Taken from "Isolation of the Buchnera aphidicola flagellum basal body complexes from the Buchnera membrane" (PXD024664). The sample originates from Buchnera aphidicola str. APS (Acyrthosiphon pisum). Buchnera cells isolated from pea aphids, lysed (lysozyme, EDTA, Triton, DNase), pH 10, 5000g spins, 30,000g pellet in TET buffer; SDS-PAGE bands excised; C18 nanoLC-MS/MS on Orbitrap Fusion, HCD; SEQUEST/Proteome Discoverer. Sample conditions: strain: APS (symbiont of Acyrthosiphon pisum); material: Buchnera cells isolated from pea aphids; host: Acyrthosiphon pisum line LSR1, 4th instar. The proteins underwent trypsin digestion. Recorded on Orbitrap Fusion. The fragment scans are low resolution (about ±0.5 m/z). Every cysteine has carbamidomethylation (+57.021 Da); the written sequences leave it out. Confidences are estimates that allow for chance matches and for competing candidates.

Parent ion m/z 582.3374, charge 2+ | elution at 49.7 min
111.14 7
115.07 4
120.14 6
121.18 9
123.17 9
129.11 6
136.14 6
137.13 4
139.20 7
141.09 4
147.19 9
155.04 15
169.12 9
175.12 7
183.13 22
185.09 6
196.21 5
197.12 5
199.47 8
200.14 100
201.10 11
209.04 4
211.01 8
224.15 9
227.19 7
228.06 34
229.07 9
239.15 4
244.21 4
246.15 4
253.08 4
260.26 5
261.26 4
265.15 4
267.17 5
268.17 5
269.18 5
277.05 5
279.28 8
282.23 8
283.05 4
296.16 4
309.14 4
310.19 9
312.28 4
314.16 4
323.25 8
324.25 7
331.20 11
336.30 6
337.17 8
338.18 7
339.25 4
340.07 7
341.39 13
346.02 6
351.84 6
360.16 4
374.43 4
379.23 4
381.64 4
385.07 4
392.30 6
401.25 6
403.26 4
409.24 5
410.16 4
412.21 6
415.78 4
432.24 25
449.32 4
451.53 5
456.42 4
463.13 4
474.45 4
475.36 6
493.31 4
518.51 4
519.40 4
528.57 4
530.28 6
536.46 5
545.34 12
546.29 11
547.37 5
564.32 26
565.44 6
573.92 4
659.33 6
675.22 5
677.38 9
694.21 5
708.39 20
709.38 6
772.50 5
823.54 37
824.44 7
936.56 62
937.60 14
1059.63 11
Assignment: NLLDYITAIK
How sure: confident
Formula: C54H90N12O16; Calculated mass: 1162.6598 Da; Explained intensity: 43%; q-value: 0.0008; Order not shown by the fragments: N1-L2
Fragment ions:
ion	m/z
y1 +K	147.19
y2 +I	260.26
y3 +A	331.20
y4 +T	432.24
y5 +I	545.34
y6 +Y	708.39
y7 +D	823.54
y8 +L	936.56
b2 +NL	228.06
b3 +L	341.39
y1-H2O	129.11
y3-NH3	314.16
b2-NH3	211.01
b3-H2O	323.25
a2	200.14
imm Y	136.14
y6 M+1	709.38
y7 M+1	824.44
y8 M+1	937.60